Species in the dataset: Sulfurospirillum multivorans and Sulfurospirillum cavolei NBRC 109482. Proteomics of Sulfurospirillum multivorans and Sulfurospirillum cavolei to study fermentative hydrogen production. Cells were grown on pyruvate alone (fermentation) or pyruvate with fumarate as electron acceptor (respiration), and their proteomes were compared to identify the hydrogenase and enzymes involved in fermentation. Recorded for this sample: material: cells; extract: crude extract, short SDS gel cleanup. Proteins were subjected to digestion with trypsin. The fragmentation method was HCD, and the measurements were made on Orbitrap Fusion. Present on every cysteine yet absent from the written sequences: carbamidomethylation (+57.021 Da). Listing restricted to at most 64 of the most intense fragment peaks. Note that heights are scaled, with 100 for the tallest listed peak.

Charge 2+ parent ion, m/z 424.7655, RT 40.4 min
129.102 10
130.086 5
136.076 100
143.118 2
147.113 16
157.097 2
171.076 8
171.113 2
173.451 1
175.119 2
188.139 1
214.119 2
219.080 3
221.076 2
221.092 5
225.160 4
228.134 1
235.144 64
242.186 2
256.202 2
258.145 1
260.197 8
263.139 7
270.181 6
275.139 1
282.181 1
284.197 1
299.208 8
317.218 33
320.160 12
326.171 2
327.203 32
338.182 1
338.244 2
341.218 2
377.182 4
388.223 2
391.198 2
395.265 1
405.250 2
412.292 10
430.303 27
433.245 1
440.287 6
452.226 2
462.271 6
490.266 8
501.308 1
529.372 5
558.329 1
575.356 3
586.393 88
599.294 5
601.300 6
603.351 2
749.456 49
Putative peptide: VYGVIGIK [confident]
Molecular formula: C41H69N9O10; Calculated mass: 847.5167 Da; Backbone bonds with an ion: 7 of 7; Residues whose order the peaks leave open: none
Fragment ions:
  136.08 Y immonium
  586.39 y6
  235.14 a2
  749.46 y7
  317.22 y3
  327.20 int GVIG
  430.30 y4
  147.11 y1
  320.16 b3
  129.10 y1-H2O
  412.29 y4-H2O
  299.21 y3-H2O
  260.20 y2
  263.14 b2
  270.18 int GVI
  130.09 y1-NH3
  221.09 int YG
  529.37 y5
  171.11 int IG
  157.10 int GV
  143.12 int IG-CO
  242.19 y2-H2O
  284.20 int IGI
  433.25 int YGVI